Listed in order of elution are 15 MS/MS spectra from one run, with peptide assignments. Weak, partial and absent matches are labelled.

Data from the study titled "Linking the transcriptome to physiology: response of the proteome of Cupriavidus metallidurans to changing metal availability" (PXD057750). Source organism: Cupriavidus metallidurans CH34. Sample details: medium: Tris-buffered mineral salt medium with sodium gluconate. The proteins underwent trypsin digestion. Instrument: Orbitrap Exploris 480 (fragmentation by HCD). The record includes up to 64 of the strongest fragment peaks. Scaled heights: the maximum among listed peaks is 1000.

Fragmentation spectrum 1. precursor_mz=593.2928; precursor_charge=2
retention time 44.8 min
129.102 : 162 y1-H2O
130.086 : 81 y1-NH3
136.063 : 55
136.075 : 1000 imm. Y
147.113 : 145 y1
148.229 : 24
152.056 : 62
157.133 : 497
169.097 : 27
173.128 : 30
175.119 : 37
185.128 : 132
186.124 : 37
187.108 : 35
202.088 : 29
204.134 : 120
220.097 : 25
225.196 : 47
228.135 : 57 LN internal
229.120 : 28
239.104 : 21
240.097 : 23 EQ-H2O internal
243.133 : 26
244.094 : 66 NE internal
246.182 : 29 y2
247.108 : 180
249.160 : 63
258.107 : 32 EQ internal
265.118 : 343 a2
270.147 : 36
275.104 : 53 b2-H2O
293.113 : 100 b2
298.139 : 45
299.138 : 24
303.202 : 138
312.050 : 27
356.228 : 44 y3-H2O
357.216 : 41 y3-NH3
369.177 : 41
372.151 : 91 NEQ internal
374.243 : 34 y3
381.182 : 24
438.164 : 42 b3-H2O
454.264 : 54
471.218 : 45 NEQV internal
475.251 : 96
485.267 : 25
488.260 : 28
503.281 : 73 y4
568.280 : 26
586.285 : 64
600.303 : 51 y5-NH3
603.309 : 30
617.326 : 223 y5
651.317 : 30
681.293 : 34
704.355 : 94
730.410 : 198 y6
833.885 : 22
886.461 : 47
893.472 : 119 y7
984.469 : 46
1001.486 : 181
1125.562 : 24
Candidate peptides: {"EYYLNEQVK": "high, 99%"}
Modifications: none
Monoisotopic mass: 1184.5714 Da
Precursor error: -0.3 ppm
Source protein: Lon protease (lon, Q1LM64)
Neutral mass: 1184.571 Da
Stretches of unproven order: E1-Y2

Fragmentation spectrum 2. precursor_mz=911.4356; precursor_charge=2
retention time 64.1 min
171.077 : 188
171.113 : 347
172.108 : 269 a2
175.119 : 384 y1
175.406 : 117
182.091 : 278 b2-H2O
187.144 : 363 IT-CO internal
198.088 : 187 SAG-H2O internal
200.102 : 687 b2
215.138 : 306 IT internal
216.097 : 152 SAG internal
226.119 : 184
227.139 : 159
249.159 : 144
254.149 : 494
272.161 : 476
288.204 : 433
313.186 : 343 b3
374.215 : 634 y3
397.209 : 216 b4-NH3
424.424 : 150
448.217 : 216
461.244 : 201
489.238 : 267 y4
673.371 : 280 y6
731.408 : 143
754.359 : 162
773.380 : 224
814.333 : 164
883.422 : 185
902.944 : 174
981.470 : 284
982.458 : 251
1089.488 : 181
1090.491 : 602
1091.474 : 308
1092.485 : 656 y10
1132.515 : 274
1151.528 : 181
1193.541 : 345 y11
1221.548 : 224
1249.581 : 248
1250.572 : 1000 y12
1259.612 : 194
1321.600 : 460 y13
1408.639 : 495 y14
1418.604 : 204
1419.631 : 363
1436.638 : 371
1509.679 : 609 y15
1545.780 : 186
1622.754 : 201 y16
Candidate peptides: {"QAITSAGTGC(+57.02)MAALDAQR": "high, 99%"}
Modifications: carbamidomethylation on C10
Monoisotopic mass: 1820.8509 Da
Precursor error: +3.1 ppm
Source protein: Thioredoxin reductase (trxB, Q1LQK6)
Neutral mass: 1820.857 Da
Stretches of unproven order: Q1-A2, G9-A12, A13-L14, A16-Q17

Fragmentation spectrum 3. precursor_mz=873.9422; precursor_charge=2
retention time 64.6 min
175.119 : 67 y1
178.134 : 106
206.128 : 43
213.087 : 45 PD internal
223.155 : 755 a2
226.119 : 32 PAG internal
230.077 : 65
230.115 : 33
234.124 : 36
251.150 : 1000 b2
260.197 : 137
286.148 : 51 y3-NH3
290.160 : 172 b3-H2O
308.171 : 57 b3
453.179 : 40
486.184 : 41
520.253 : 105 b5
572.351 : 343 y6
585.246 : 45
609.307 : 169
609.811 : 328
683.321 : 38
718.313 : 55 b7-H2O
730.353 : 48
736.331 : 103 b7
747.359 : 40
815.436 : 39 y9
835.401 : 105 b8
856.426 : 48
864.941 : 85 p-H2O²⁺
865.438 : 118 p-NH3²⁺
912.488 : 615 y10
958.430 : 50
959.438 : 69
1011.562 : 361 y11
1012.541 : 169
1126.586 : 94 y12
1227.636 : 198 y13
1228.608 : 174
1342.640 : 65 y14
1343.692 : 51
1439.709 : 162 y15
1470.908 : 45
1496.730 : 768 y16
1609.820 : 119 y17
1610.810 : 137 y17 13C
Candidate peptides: {"HLGPDTDVPAGDIGVGAR": "high, 99%"}
Modifications: none
Monoisotopic mass: 1745.8697 Da
Precursor error: +0.1 ppm
Source protein: Glutamate dehydrogenase (gdhA, Q1LD03)
Neutral mass: 1745.870 Da
Stretches of unproven order: A10-D12, I13-A17

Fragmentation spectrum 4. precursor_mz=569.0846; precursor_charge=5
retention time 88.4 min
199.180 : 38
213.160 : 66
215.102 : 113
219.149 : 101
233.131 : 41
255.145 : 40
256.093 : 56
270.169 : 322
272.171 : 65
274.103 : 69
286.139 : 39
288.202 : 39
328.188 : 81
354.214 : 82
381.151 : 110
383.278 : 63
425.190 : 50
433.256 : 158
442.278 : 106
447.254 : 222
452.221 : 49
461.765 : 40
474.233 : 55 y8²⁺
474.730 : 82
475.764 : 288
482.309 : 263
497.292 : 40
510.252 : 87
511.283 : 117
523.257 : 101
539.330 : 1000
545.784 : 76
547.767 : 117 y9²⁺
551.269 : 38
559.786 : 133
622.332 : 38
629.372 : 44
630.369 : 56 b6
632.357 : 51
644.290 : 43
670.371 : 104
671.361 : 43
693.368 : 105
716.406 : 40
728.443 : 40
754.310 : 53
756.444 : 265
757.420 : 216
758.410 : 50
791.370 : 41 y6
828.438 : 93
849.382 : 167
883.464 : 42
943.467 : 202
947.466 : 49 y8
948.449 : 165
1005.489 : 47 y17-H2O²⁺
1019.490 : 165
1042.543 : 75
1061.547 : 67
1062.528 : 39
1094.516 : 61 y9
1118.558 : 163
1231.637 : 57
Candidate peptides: {"KVIMSAPSKDDTPMFVFGVNHETYK": "low, 60%"}
Neutral mass: 2840.387 Da

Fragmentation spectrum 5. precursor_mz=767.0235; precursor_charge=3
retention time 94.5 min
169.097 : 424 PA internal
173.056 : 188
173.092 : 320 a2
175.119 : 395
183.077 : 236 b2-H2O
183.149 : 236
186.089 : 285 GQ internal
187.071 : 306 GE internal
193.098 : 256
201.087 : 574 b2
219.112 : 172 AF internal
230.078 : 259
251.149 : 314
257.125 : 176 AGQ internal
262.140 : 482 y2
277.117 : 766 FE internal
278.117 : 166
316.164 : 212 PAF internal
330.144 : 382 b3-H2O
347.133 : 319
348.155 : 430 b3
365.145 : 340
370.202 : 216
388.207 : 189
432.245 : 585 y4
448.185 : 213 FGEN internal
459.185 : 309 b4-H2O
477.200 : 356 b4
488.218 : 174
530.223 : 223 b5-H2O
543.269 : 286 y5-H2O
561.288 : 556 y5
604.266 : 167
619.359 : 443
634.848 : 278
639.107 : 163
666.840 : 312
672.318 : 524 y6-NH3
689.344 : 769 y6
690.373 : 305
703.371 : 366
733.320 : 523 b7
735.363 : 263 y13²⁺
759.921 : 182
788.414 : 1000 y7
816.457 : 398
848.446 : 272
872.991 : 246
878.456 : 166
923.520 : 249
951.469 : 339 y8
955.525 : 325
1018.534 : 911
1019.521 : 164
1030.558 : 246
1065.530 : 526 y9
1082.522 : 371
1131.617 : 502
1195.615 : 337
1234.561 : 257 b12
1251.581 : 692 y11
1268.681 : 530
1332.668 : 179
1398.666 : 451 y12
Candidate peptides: {"EAFEAGQPAFGENYVQEGLDK": "high, 99%"}
Modifications: none
Monoisotopic mass: 2298.0441 Da
Precursor error: +2.0 ppm
Source protein: Pyridoxal phosphate homeostasis protein (yggS, Q1LJ66)
Neutral mass: 2298.049 Da
Stretches of unproven order: E1-A2, A5-Q7, G11-E12, G18-L19, D20-K21

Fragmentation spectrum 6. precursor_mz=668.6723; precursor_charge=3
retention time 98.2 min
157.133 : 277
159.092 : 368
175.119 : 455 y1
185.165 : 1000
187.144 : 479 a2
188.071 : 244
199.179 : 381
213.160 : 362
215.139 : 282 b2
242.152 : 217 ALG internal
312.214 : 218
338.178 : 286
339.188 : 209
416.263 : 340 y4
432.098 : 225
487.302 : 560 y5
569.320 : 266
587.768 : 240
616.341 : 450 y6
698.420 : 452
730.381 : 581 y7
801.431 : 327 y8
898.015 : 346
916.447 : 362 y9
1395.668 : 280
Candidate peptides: {"ITPTDLGLYNDANEAALGR": "fairly high, 90%"}
Modifications: none
Monoisotopic mass: 2002.9960 Da
Precursor error: -0.5 ppm
Source protein: NADH-depentdent flavin oxidoreductase (Rmet_4859, Q1LDQ5)
Neutral mass: 2002.995 Da
Stretches of unproven order: I1-T2, P3-N10, A16-G18

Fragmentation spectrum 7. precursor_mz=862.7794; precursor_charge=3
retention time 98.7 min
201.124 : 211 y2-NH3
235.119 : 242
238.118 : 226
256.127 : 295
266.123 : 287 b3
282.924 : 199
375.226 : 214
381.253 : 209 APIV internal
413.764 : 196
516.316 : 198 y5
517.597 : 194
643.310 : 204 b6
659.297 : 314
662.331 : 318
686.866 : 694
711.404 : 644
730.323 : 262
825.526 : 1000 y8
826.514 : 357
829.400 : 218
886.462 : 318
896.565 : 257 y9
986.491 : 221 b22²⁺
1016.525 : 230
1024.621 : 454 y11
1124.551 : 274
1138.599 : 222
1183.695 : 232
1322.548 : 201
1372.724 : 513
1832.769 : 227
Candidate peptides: {"GAHMVFITAGM(+15.99)GGGTGTGAAPIVAQVAK": "low, 50%", "GAHM(+15.99)VFITAGMGGGTGTGAAPIVAQVAK": "low, 40%"}
Source protein: Cell division protein FtsZ (ftsZ, Q1LIN1)
Neutral mass: 2585.316 Da

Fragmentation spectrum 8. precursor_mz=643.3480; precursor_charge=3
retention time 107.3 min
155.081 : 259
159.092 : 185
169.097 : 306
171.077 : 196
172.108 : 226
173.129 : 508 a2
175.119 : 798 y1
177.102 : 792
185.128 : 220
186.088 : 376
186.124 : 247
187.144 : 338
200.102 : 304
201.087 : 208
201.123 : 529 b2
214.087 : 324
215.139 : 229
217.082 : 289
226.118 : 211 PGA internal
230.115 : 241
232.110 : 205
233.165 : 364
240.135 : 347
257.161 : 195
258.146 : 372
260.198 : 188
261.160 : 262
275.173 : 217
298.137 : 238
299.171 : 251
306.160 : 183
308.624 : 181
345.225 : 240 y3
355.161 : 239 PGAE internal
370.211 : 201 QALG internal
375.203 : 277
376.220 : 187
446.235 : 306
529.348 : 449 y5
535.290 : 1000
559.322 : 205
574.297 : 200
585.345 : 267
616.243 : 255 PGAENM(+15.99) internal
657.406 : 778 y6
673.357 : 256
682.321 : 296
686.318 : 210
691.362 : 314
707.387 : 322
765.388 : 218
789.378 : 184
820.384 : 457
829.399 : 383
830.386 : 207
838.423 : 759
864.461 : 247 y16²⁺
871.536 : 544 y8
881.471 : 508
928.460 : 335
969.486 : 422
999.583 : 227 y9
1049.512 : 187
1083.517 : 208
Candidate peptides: {"LSPGAENM(+15.99)LQTIQALGLR": "fairly high, 90%"}
Modifications: oxidation on M8
Monoisotopic mass: 1927.0197 Da
Precursor error: +1.3 ppm
Source protein: Phosphoserine phosphatase (serB, Q1LNM5)
Neutral mass: 1927.022 Da
Stretches of unproven order: L1-S2, P3-L9, T11-I12, A14-L15, G16-L17

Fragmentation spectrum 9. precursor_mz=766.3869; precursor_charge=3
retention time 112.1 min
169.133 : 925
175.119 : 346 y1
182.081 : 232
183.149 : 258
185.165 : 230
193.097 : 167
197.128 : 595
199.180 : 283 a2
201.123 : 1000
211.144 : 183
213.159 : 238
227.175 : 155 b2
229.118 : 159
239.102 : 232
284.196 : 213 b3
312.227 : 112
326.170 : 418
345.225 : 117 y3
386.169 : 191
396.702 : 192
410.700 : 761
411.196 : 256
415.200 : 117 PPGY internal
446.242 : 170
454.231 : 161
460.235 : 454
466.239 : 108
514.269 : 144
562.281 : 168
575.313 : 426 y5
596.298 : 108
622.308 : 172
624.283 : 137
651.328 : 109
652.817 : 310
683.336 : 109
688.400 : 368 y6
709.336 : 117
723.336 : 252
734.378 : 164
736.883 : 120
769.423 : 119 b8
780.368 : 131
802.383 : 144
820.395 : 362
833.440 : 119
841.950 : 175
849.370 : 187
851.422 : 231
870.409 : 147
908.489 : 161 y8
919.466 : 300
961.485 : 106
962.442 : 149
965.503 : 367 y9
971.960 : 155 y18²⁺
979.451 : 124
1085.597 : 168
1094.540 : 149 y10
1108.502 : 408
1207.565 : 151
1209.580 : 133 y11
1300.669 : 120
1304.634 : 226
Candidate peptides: {"LIGAPPGYVGYDEGGYLTEAVR": "high, 99%"}
Modifications: none
Monoisotopic mass: 2296.1376 Da
Precursor error: +0.6 ppm
Source protein: Chaperone protein ClpB (clpB, Q1LLY8)
Neutral mass: 2296.139 Da
Stretches of unproven order: P5-Y8, V9-Y11, G15-Y16, T18-E19, A20-V21

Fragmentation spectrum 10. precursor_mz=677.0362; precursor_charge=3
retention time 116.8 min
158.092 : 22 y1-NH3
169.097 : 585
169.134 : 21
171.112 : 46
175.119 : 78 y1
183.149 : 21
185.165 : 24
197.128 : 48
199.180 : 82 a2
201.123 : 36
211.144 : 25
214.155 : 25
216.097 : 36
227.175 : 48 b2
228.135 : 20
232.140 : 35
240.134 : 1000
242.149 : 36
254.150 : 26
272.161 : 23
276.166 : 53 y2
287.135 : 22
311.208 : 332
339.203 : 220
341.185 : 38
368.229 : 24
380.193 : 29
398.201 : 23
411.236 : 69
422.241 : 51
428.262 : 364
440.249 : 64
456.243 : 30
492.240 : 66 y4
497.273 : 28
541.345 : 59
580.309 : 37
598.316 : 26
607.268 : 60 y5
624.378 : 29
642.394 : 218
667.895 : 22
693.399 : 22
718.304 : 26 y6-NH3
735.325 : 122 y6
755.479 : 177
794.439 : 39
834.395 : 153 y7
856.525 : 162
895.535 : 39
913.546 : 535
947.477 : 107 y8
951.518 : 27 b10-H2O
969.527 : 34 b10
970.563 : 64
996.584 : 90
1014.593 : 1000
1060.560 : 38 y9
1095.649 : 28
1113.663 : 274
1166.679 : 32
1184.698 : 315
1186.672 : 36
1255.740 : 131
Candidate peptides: {"LLAGLSQASQILVQDSETR": "fairly high, 90%"}
Modifications: none
Monoisotopic mass: 2028.0851 Da
Precursor error: +0.8 ppm
Source protein: Arginine/lysine/ornithine decarboxylase (ldcC, Q1LJP9)
Neutral mass: 2028.087 Da
Stretches of unproven order: A3-Q10, S16-E17

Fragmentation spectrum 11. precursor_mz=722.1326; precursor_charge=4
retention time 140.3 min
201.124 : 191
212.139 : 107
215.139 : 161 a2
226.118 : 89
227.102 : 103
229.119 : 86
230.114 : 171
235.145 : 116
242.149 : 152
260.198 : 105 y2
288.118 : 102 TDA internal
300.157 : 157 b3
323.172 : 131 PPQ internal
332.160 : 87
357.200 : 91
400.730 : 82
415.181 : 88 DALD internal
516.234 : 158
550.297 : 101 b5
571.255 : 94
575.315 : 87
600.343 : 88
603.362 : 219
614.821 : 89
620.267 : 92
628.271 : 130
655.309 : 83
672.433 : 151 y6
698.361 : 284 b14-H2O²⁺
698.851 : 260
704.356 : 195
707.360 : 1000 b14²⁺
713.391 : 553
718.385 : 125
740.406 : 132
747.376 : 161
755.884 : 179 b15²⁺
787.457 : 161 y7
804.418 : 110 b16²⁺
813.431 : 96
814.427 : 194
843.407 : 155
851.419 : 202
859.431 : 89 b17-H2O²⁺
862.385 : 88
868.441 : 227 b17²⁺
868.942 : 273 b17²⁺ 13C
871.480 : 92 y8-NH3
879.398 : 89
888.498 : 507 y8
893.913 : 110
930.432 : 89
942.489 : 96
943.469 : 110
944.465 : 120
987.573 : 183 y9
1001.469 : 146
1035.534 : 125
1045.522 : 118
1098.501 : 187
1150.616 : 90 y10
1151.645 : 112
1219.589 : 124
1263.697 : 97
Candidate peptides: {"ELGLHLVAHAGEEGPPQYVTDALDILK": "fairly high, 90%"}
Modifications: none
Monoisotopic mass: 2884.4971 Da
Precursor error: +1.5 ppm
Source protein: Adenine deaminase (Rmet_0890, Q1LQ00)
Neutral mass: 2884.501 Da
Stretches of unproven order: E1-G3, L4-H5, L6-G14, A22-I25, L26-K27

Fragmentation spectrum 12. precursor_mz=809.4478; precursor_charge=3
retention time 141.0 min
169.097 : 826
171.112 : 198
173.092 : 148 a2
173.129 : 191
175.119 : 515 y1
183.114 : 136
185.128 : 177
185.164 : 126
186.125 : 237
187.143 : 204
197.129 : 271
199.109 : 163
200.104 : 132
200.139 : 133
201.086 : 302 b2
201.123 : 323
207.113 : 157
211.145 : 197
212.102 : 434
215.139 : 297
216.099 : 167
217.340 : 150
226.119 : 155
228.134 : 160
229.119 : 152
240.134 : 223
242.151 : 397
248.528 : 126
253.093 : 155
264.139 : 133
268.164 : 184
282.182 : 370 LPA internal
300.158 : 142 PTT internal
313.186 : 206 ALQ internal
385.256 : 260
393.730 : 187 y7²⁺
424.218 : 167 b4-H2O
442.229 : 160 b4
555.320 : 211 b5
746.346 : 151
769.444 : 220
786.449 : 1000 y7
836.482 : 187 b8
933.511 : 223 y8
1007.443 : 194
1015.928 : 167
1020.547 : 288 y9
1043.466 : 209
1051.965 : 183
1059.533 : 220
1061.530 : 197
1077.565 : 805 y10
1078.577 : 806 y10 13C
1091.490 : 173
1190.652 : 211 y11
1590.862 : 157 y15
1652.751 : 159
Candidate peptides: {"EALQLPALPTTTIGSFPQTTAIR": "fairly high, 90%"}
Modifications: none
Monoisotopic mass: 2425.3217 Da
Precursor error: -0.0 ppm
Source protein: 5-methyltetrahydropteroyltriglutamate--homocysteine methyltransferase (metE, Q1LEK0)
Neutral mass: 2425.322 Da
Stretches of unproven order: E1-A2, L3-Q4, P6-L8, P9-T12, P17-I22

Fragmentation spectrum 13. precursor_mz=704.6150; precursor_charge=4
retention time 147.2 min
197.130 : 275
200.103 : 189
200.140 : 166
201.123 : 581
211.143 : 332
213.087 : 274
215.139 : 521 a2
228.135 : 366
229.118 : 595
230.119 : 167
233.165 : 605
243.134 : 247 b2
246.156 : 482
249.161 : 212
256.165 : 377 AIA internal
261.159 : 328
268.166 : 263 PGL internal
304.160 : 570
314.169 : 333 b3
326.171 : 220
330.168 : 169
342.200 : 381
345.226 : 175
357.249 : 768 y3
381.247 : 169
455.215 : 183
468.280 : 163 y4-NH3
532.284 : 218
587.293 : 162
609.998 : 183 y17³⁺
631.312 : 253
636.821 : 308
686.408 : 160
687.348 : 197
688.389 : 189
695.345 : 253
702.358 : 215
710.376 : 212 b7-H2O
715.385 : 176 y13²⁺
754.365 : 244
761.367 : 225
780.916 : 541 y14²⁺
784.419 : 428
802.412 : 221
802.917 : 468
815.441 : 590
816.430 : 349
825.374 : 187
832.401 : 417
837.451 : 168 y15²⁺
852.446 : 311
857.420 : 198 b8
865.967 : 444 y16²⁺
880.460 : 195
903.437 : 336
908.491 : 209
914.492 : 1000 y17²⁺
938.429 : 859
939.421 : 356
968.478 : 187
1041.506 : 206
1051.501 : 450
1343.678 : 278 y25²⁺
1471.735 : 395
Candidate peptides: {"EIAIAETEMPGLMAIRDEFAAAQPLK": "fairly high, 90%"}
Modifications: none
Monoisotopic mass: 2814.4296 Da
Precursor error: +0.5 ppm
Source protein: Adenosylhomocysteinase (ahcY, Q1LS20)
Neutral mass: 2814.431 Da
Stretches of unproven order: I4-E8, A14-Q23, P24-K26

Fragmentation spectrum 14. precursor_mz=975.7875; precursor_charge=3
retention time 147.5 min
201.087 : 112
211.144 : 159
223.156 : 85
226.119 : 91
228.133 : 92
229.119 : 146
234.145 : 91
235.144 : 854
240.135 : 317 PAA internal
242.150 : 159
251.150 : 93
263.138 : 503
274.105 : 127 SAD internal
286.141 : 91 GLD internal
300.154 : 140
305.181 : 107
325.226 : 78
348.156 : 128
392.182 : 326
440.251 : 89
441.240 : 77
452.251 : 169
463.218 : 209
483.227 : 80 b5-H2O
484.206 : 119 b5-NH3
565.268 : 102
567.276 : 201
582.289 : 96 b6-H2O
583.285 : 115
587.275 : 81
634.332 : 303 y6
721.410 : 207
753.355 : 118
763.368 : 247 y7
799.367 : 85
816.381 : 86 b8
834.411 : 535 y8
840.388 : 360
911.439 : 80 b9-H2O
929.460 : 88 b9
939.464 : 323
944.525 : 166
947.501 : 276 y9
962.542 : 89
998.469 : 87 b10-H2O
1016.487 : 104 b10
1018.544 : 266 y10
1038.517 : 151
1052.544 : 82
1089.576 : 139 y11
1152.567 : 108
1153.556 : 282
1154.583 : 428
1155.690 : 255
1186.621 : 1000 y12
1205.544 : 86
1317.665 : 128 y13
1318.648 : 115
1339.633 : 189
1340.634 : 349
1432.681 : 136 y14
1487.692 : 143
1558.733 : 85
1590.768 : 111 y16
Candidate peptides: {"QSGLDVDTLSMGMSADMPAAIAEGATMVR": "fairly high, 90%"}
Modifications: none
Monoisotopic mass: 2924.3388 Da
Precursor error: +0.6 ppm
Source protein: Pyridoxal phosphate homeostasis protein (yggS, Q1LJ66)
Neutral mass: 2924.341 Da
Stretches of unproven order: Q1-T8, M11-M13, S14-A15, G24-R29

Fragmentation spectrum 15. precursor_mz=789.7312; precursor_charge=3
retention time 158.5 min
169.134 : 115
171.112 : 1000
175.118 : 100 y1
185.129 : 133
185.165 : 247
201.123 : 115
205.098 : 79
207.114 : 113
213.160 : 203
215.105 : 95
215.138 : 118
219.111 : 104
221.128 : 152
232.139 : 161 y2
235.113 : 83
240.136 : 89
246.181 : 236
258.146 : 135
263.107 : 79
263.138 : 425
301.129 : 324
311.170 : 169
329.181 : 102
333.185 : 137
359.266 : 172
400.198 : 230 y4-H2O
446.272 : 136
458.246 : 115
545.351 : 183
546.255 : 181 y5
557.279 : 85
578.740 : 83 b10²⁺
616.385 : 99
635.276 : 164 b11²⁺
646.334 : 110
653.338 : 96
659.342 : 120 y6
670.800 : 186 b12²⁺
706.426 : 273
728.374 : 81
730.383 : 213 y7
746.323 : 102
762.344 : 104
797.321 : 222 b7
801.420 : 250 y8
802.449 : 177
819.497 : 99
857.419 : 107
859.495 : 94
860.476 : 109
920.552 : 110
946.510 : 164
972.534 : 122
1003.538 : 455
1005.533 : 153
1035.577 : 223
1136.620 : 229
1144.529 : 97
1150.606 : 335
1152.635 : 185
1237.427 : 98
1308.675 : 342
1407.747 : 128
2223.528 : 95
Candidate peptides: {"MNHADLDPFDLALLAALQADGR": "fairly high, 90%"}
Modifications: none
Monoisotopic mass: 2366.1689 Da
Precursor error: +1.2 ppm
Source protein: Transcriptional regulator, AsnC/Lrp family (Rmet_3532, Q1LHH2)
Neutral mass: 2366.172 Da
Stretches of unproven order: M1-D7, P8-D10, Q18-D20
Looks chimeric with: VAVGTFGSGWAWLVK (2+), giving b2 171.112, y2 246.181, y3 359.266, y8 946.510, y9 1003.538, y10 1150.606, y12 1308.675